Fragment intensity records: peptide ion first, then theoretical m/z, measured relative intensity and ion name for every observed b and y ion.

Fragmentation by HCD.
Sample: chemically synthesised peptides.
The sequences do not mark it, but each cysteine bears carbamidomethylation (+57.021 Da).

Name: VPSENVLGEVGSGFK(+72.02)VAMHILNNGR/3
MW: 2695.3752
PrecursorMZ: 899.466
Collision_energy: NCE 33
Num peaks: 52
175.119 9 y1
197.128 14 b2
232.140 7 y2
284.160 8 b3
346.183 12 y3
412.230 16 y7++
413.203 10 b4
460.226 29 y4
477.751 4 y8++
513.269 10 y9++
527.246 61 b5
562.803 5 y10++
573.310 61 y5
626.314 27 b6
662.861 9 y11++
686.394 45 y6
736.396 7 y12++
739.398 11 b7
764.906 10 y13++
786.899 2 b15++
796.420 3 b8
808.422 13 y14++
823.453 66 y7
836.933 41 y15++
886.467 22 y16++
925.463 17 b9
937.472 3 b18++
950.989 12 y17++
954.494 44 y8
979.499 55 y18++
1006.001 1 b19++
1024.531 7 b10
1025.531 100 y9
1036.041 48 y19++
1081.552 2 b11
1085.576 9 y20++
1124.599 55 y10
1142.597 8 y21++
1168.584 1 b12
1207.118 3 y22++
1225.606 4 b13
1250.634 7 y23++
1299.161 3 y24++
1324.715 28 y11
1372.674 8 b14
1471.784 6 y12
1528.805 13 y13
1572.790 2 b15
1615.837 6 y14
1672.859 22 y15
1771.927 5 y16
1957.991 4 y18

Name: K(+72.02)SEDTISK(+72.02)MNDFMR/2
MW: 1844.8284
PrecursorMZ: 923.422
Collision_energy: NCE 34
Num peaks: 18
175.119 29 y1
288.155 28 b2
306.159 5 y2
417.198 18 b3
453.228 30 y3
532.225 16 b4
568.255 7 y4
633.273 6 b5
682.298 19 y5
813.338 33 y6
1013.454 26 y7
1100.486 100 y8
1213.570 31 y9
1314.618 26 y10
1429.645 21 y11
1540.684 6 b12
1558.688 17 y12
1645.720 16 y13

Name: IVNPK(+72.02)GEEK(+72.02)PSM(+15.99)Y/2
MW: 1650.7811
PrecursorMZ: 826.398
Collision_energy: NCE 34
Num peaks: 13
182.081 6 y1
213.160 37 b2
327.203 27 b3
329.117 53 y2
416.149 27 y3
424.255 6 b4
513.201 100 y4
624.372 7 b5
663.300 6 y10++
713.317 11 y5
810.436 9 b7
939.478 19 b8
1139.594 10 b9

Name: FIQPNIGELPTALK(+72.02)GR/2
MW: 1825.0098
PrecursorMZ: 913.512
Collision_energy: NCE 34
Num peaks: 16
175.119 29 y1
232.140 6 y2
261.160 18 b2
389.218 12 b3
432.257 9 y3
545.341 3 y4
616.378 4 y5
717.425 3 y6
719.407 4 y13++
814.478 66 y7
927.562 27 y8
1056.605 12 y9
1113.626 73 y10
1226.710 19 y11
1340.753 9 y12
1437.806 100 y13

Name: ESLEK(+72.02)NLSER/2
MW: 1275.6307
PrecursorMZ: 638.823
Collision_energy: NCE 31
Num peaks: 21
175.119 37 y1
217.082 26 b2
304.162 19 y2
330.166 26 b3
391.194 71 y3
409.722 14 y6++
459.209 7 b4
474.243 13 y7++
487.245 1 b8++
504.278 36 y4
530.785 14 y8++
574.301 2 y9++
618.321 100 y5
659.325 5 b5
773.368 1 b6
818.437 97 y6
886.452 3 b7
947.479 70 y7
1060.563 20 y8
1102.526 1 b9
1147.595 4 y9

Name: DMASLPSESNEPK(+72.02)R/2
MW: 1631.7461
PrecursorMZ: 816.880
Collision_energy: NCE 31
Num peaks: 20
175.119 29 y1
247.075 32 b2
318.112 14 b3
405.144 16 b4
466.228 2 y7++
472.288 18 y3
518.228 4 b5
558.270 27 y9++
601.330 3 y4
614.812 4 y10++
715.373 1 y5
802.405 9 y6
918.387 1 b9
931.448 5 y7
1018.480 9 y8
1115.533 100 y9
1161.473 1 b11
1228.617 2 y10
1315.649 7 y11
1386.686 1 y12

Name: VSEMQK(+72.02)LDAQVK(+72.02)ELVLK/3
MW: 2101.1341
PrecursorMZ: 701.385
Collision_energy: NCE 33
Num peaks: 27
147.113 32 y1
187.108 15 b2
260.197 41 y2
316.150 21 b3
359.265 27 y3
388.186 14 b6++
401.258 9 y6++
447.191 11 b4
450.792 10 y7++
472.349 26 y4
502.242 3 b8++
575.249 19 b5
601.392 36 y5
751.382 3 b12++
775.365 43 b6
801.508 100 y6
888.450 14 b7
900.576 77 y7
1003.477 17 b8
1028.635 22 y8
1074.514 7 b9
1099.672 17 y9
1202.572 6 b10
1214.699 32 y10
1301.641 7 b11
1327.783 8 y11
1527.899 3 y12

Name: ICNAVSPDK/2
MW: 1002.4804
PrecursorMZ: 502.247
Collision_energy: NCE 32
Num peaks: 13
147.113 27 y1
262.140 7 y2
274.122 53 b2
359.193 81 y3
388.165 9 b3
445.705 9 y8++
446.225 75 y4
459.202 18 b4
545.293 33 y5
616.330 31 y6
730.373 100 y7
742.355 2 b7
890.404 63 y8